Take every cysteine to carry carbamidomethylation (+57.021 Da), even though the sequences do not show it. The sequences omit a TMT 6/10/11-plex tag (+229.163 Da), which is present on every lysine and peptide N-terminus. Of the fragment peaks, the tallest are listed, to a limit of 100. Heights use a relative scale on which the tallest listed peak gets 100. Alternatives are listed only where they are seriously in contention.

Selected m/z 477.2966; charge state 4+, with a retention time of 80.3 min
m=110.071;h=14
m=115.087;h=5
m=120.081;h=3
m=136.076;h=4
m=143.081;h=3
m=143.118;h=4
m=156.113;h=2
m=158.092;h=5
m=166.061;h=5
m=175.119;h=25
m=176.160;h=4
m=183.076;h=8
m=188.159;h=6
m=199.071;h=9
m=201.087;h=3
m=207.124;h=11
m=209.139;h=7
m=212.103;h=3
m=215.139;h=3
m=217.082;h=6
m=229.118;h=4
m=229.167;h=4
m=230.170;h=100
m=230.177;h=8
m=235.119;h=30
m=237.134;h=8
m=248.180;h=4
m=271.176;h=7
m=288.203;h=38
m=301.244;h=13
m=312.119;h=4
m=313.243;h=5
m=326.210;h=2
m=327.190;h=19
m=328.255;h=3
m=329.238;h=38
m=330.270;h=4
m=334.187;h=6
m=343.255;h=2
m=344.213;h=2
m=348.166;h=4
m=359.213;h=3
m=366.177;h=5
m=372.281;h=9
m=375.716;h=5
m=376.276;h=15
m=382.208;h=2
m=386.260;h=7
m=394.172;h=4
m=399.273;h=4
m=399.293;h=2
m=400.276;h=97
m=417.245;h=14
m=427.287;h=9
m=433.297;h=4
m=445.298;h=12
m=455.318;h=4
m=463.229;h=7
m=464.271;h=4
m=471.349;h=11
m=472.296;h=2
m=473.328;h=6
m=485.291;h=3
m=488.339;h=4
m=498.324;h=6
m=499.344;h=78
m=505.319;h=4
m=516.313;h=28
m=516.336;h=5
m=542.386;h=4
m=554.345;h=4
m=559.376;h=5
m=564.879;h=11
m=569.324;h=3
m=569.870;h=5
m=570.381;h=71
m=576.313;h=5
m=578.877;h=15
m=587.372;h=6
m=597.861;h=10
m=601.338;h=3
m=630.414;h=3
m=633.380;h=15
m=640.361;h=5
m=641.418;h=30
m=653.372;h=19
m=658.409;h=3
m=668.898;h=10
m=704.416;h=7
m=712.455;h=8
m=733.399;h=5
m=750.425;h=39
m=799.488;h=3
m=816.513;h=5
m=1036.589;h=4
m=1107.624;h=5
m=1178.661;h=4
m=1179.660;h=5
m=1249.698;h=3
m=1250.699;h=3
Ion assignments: 175.12 = y1 +R; 288.20 = y2 +I; 417.25 = y3 +E; 516.31 = y4 +V; 653.37 = y5 +H; 327.19 = y5^2; 750.43 = y6 +P; 375.72 = y6^2; 554.35 = y7^2 +K; 597.86 = y8^2 +S; 633.38 = y9^2 +A; 668.90 = y10^2 +A; 704.42 = y11^2 +A; 329.24 = b1 +V; 400.28 = b2 +A; 499.34 = b3 +V; 570.38 = b4 +A; 641.42 = b5 +A; 712.46 = b6 +A; 799.49 = b7 +S; 578.88 = b8^2 +K; 158.09 = y1-NH3; 271.18 = y2-NH3; 733.40 = y6-NH3; 569.87 = b8-H2O^2; 301.24 = a1; 372.28 = a2; 471.35 = a3; 542.39 = a4; 115.09 = int(AA-CO); 143.08 = int(AA); 207.12 = int(PH-CO); 209.14 = int(HV-CO); 229.12 = int(VE); 235.12 = int(PH); 237.13 = int(HV); 334.19 = int(PHV); 348.17 = int(HVE-H2O); 366.18 = int(HVE); 427.29 = int(SK-H2O); 445.30 = int(SK); 455.32 = int(KP); 463.23 = int(PHVE); 498.32 = int(ASK-H2O); 516.34 = int(ASK); 576.31 = int(PHVEI); 587.37 = int(AASK); 110.07 = imm(H); 230.17 = whole tag
Proposed peptide: VAVAAASKPHVEIR
Estimated confidence: confident
Lower-ranked matches: none close
Molecular formula: C80[13C]8H150N22[15N]2O22
Precursor error: +0.4 ppm
Matched intensity: 80%
Bonds covered: 13 of 13
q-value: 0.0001

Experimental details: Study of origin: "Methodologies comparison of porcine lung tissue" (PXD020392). The analysed material came from Sus scrofa domesticus. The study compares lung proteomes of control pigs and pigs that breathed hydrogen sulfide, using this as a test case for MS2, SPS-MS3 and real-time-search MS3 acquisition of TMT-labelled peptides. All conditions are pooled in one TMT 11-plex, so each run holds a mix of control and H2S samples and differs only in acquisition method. The sample: material: lung tissue; tmt mix: control and hydrogen sulfide inhalation lung samples; fraction: fraction 4. Proteolysis was carried out with trypsin. Tandem mass spectra were obtained on Orbitrap Fusion Lumos by means of HCD fragmentation.